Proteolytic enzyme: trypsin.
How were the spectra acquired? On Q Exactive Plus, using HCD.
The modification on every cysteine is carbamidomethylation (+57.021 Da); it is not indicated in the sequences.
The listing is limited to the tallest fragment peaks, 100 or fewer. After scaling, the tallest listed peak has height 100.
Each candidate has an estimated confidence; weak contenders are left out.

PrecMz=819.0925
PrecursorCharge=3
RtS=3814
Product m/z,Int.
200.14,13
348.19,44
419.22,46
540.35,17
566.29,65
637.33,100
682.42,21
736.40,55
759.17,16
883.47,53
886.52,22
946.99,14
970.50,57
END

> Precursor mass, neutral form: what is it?
The value is 2454.256 Da, the product of (m/z − 1.00728) and 3.

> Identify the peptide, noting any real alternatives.
AKNLIAAGFLNDEQSFVAFANSK
Confidence: very high, 99%

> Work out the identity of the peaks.
200.14 (b2+), 348.19 (y3+), 419.22 (y4+), 540.35 (b5+), 566.29 (y5+), 637.33 (y6+), 682.42 (b7+), 736.40 (y7+), 883.47 (y8+), 886.52 (b9+), 970.50 (y9+)